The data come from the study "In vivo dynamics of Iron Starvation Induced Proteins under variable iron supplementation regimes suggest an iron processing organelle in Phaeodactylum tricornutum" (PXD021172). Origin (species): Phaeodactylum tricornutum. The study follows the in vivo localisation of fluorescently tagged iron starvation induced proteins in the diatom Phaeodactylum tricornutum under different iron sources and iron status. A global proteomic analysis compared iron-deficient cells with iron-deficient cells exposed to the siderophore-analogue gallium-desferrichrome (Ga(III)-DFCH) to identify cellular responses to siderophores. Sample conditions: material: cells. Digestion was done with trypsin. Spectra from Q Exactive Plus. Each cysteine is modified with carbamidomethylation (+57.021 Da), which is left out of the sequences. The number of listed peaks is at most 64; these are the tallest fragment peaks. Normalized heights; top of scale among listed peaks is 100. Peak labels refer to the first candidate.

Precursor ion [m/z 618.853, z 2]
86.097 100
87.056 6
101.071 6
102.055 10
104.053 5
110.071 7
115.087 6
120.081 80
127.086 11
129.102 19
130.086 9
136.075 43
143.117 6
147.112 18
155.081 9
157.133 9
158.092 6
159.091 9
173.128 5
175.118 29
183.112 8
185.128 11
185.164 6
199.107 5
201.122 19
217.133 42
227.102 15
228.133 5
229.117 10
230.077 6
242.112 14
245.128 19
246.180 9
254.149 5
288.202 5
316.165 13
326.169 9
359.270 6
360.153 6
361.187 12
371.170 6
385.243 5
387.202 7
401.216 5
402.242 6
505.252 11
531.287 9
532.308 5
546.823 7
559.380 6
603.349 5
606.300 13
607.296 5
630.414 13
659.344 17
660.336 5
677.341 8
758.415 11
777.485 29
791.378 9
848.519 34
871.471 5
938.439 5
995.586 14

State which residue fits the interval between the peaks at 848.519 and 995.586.
A difference of 147.067 is observed; it matches phenylalanine (F), residue mass 147.068.

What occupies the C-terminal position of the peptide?
It is lysine (K).

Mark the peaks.
immonium L/I 86.097; immonium F 120.081; int GP-28 127.086; y1-18 129.102; y1-17 130.086; y1 147.112; int GP 155.081; int SL-28 173.128; int SL-18 183.112; int SL 201.122; int PF-28 217.133; b3 242.112; int PF 245.128; y2 246.180; int PFA 316.165; b4-18 371.170; int ASLL 385.243; y10^2 546.823; y5 559.380; y6 630.414; y7 777.485; y8 848.519; y9 995.586

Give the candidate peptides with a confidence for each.
SGPFAFASLLVK
Match probability: 99%

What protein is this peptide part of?
Phosphoinositide phospholipase C (PTTT1_LOCUS16606, A0A8J9STL4), residues 202 to 213.